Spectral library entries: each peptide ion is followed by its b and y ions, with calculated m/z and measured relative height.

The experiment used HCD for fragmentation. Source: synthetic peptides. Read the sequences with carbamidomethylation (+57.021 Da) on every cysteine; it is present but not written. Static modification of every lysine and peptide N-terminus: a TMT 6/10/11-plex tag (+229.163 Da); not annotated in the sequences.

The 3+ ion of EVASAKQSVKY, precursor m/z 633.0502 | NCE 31
	359.21,"0.500" "b1"
	720.43,"0.500" "y9++"
	769.97,"1.000" "y10++"

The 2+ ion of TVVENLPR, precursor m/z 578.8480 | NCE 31
	175.12,"0.240" "y1"
	272.17,"0.340" "y2"
	331.22,"0.350" "b1"
	385.26,"0.090" "y3"
	430.29,"0.300" "b2"
	499.30,"0.710" "y4"
	529.35,"0.320" "b3"
	628.34,"0.150" "y5"
	658.40,"0.730" "b4"
	727.41,"0.280" "y6"
	772.44,"1.000" "b5"
	826.48,"0.400" "y7"
	885.52,"0.810" "b6"

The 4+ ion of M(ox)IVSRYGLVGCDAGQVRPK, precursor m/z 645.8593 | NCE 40
	237.17,"0.062" "y2++"
	315.22,"0.016" "y3++"
	364.75,"0.031" "y4++"
	376.28,"0.156" "y1"
	377.21,"0.031" "b1"
	416.75,"0.016" "b5++"
	428.78,"0.016" "y5++"
	457.29,"0.047" "y6++"
	473.33,"0.750" "y2"
	490.29,"0.047" "b2"
	492.81,"1.000" "y7++"
	550.32,"0.094" "y8++"
	583.33,"0.031" "b8++"
	589.36,"0.047" "b3"
	632.87,"0.016" "b9++"
	635.68,"0.062" "y15+++"
	658.85,"0.531" "y10++"
	661.38,"0.031" "b10++"
	664.69,"0.031" "y16+++"
	676.39,"0.031" "b4"
	697.72,"0.078" "y17+++"
	708.38,"0.297" "y11++"
	735.41,"0.141" "y18+++"
	741.39,"0.031" "b11++"
	764.93,"0.062" "y12++"
	793.44,"0.156" "y13++"
	798.91,"0.078" "b12++"
	834.43,"0.016" "b13++"
	862.94,"0.031" "b14++"
	874.97,"0.141" "y14++"
	913.58,"0.031" "y6"
	953.02,"0.047" "y15++"
	984.62,"0.031" "y7"
	1099.64,"0.016" "y8"
	1102.61,"0.156" "y18++"
	1103.08,"0.141" "b18++"
	1259.67,"0.031" "y9"
	1316.69,"0.062" "y10"

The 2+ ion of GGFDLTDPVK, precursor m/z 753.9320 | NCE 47
	287.19,"0.260" "b1"
	344.21,"0.290" "b2"
	376.28,"0.790" "y1"
	475.34,"0.120" "y2"
	491.28,"0.140" "b3"
	572.40,"0.580" "y3"
	606.31,"1.000" "b4"
	687.42,"0.020" "y4"
	719.39,"0.100" "b5"
	820.44,"0.050" "b6"
	935.47,"0.200" "b7"

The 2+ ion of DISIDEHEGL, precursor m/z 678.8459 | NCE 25
	132.10,"0.020" "y1"
	318.17,"0.030" "y3"
	345.20,"0.020" "b1"
	455.22,"0.090" "y4"
	458.28,"0.020" "b2"
	520.27,"0.480" "b7++"
	545.31,"0.020" "b3"
	584.27,"0.180" "y5"
	584.79,"1.000" "b8++"
	613.30,"0.370" "b9++"
	658.40,"0.030" "b4"
	699.29,"0.020" "y6"
	773.42,"0.250" "b5"
	902.47,"0.190" "b6"
	1039.53,"0.050" "b7"

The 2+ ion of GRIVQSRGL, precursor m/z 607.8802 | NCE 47
	132.10,"0.682" "y1"
	189.12,"1.000" "y2"
	287.19,"0.409" "b1"
	345.22,"0.591" "y3"
	432.26,"0.773" "y4"
	443.29,"0.909" "b2"
	513.82,"0.409" "b7++"
	542.33,"0.545" "b8++"
	560.32,"0.500" "y5"
	655.45,"0.500" "b4"
	659.38,"0.955" "y6"
	772.47,"1.000" "y7"
	870.54,"0.773" "b6"